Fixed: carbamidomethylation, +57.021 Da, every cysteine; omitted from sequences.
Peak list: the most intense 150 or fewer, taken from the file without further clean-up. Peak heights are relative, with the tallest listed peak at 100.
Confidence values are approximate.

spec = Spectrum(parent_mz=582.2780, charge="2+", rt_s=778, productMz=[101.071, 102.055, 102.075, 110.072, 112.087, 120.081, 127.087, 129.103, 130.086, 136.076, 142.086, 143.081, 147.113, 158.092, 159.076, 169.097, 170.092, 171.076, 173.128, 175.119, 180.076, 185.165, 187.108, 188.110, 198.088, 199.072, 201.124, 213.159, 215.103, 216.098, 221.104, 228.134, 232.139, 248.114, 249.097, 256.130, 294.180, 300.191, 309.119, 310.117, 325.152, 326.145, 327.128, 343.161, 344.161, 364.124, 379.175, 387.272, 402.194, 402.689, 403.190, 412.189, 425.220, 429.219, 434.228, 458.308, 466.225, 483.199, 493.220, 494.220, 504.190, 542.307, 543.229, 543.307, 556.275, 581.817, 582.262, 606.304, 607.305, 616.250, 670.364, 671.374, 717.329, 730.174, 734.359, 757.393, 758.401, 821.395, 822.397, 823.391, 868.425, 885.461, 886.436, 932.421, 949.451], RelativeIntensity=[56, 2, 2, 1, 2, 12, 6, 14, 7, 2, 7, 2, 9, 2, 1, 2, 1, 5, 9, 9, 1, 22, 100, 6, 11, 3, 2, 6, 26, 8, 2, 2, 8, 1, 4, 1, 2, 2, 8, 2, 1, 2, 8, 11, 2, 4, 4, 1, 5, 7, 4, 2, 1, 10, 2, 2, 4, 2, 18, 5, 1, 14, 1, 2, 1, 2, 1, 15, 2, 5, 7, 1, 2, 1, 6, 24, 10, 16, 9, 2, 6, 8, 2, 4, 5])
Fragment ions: 175.119 y1 +R | 232.139 y2 +G | 379.175 y3 +M[Oxidation] | 493.220 y4 +N | 606.304 y5 +L | 734.359 y6 +Q | 821.395 y7 +S | 949.451 y8 +Q | 215.103 b2 +DV | 343.161 b3 +Q | 932.421 b8 | 158.092 y1-NH3 | 429.219 y4-CH4SO | 542.307 y5-CH4SO | 670.364 y6-CH4SO | 717.329 y6-NH3 | 757.393 y7-CH4SO | 402.194 y7-H2O²⁺ | 402.689 y7-NH3²⁺ | 466.225 y8-H2O²⁺ | 325.152 b3-H2O | 412.189 b4-H2O | 187.108 a2 | 198.088 int QS-H2O | 216.098 int QS | 228.134 int VQ | 101.071 imm. Q | 112.087 imm. R-NH3 | 102.075 imm. Q+i | 188.110 a2+i | 403.190 y7-NH3²⁺+i | 494.220 y4+i | 543.307 y5-CH4SO+i | 607.305 y5+i | 758.401 y7-CH4SO+i | 822.397 y7+i
ID: DVQSQLNM[Oxidation]GR
Confidence: very strong, 99%
Alternative assignments: none close
PTMs: oxidation on M8; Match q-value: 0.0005; Observed mass: 1162.541 Da; Cleavage: one end was not made by the enzyme; Residues the ladder does not order: D1-V2

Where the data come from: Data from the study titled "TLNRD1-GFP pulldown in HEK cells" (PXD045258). Sample species: Homo sapiens. Experimental condition: strain: HEK293T; material: cell lysate; genotype: transient expression of GFP-TLNRD1; treatment: GFP-TLNRD1 bait; medium: DMEM with 10% fetal bovine serum; extract: GFP-Trap pulldown. Enzymatic digestion was performed using trypsin. Precursors were fragmented using HCD; instrument: Orbitrap Fusion Lumos.